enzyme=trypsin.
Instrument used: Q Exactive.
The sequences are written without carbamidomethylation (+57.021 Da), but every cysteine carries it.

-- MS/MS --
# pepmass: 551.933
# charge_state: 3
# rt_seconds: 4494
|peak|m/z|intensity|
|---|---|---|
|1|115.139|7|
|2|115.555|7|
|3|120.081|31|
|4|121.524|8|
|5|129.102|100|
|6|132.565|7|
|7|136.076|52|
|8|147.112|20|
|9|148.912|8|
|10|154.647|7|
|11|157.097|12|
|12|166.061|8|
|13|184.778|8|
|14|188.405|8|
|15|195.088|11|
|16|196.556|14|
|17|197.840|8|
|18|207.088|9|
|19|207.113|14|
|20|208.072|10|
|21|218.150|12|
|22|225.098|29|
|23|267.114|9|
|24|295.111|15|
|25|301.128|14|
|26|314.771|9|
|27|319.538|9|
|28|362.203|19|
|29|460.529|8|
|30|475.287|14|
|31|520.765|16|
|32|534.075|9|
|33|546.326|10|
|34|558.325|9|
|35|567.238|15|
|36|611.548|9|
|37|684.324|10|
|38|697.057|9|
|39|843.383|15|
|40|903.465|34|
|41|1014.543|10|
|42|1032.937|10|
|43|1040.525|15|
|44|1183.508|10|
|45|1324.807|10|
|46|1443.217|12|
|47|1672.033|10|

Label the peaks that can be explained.
129.102 a2 | 136.076 imm Y | 147.112 y1 | 157.097 b2 | 195.088 int HG | 218.150 y2 | 267.114 int MY-CO | 295.111 int MY | 301.128 int YH | 362.203 y4 | 475.287 y5 | 520.765 y11++ | 546.326 y6 | 903.465 y10 | 1040.525 y11

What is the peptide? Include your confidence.
GVMYYHGGGWALGSAK - 0.99

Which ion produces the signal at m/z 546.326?
The peak at m/z 546.326 is the ion y6, which here means the last 6 residues (ALGSAK), charge 1+.

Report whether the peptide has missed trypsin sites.
No site was missed.

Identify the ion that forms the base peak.
Ion: a2. m/z: 129.102. Corresponds to the first 2 residues (GV), charge 1+, minus CO.